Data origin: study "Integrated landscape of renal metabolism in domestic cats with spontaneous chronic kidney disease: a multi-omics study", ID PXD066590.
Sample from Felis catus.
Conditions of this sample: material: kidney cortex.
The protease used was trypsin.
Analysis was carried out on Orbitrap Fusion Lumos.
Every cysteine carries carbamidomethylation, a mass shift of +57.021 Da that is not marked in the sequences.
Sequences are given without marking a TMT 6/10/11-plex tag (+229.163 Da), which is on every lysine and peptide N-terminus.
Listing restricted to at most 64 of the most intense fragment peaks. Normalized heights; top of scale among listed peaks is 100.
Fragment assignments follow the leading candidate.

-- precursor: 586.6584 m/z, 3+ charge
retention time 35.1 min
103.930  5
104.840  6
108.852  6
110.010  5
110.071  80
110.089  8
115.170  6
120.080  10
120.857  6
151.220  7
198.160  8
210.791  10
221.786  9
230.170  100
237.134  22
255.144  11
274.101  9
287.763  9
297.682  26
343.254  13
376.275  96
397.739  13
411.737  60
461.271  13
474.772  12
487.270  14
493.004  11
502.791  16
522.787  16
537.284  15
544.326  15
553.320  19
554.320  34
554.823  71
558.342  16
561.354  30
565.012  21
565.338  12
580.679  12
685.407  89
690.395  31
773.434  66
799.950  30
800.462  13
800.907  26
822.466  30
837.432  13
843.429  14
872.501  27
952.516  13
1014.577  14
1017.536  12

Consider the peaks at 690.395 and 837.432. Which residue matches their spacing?
The observed gap, 147.037, agrees with the residue mass of methionine (M) with oxidation, 147.035.

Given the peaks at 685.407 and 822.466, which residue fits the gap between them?
Here the gap is 137.059, a match for histidine (H) with its residue mass of 137.059.

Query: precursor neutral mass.
From (m/z − 1.00728) × 3 we get 1756.953 Da.

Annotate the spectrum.
imm. H (110.071), whole tag (230.170), int VH (237.134), b(1) (343.254), y(1) (376.275), b(5)^2 (411.737), b(6)^2 (461.271), y(7)^2 (537.284), y(3)-NH3 (544.326), a(3) (558.342), y(3) (561.354), b(4) (685.407), y(4) (690.395), y(5)-CH4SO (773.434), b(5) (822.466), y(5) (837.432), y(6)-CH4SO (872.501)

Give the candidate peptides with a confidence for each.
LQDVHVM[+15.9949]EGQK
Confidence in the match: confident, 99%

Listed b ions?
b1, b4, b5 and b6.

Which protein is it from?
Myosin light chain kinase, smooth muscle (MYLK, A0ABI7XV90), residues 1256 to 1266.

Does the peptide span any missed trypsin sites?
Missed cleavages: none.

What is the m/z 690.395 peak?
That's y(4) at m/z 690.395, in other words the last 4 residues (EGQK), charge 1+.